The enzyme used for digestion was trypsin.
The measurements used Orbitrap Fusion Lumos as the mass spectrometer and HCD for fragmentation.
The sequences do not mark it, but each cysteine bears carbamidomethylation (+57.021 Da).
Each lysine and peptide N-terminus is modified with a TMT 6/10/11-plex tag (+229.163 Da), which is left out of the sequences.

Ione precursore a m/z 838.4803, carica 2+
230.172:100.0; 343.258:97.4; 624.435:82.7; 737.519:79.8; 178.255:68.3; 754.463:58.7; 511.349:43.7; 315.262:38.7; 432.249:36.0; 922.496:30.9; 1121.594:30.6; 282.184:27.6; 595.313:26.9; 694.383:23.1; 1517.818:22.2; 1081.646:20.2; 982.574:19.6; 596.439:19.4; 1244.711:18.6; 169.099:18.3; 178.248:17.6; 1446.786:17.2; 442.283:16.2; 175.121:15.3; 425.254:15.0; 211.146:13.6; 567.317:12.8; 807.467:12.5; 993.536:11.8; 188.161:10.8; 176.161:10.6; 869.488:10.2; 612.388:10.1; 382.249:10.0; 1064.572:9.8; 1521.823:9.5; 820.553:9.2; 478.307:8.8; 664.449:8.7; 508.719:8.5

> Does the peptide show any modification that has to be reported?
Yes, it carries oxidation on W1.

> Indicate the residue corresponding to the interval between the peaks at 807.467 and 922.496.
Gap of 115.029 observed, consistent with residue mass 115.027 for aspartate (D).

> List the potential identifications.
W[Oxidation]YVIDAAGLPLGR
Certainty: 90%

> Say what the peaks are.
175.121 y1, 230.172 whole tag, 425.254 y4-NH3, 432.249 b1, 442.283 y4, 567.317 a2, 595.313 b2, 612.388 y6, 694.383 b3, 754.463 y8, 807.467 b4, 869.488 y9, 922.496 b5, 982.574 y10, 993.536 b6, 1064.572 b7, 1081.646 y11, 1121.594 b8, 1244.711 y12

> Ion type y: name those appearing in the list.
y1, y4, y6, y8, y9, y10, y11 and y12.

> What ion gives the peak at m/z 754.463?
You are looking at y8 at m/z 754.463, which corresponds to the last 8 residues (AAGLPLGR), charge 1+.

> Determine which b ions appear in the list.
b1, b2, b3, b4, b5, b6, b7 and b8.

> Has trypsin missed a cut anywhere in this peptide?
There are none.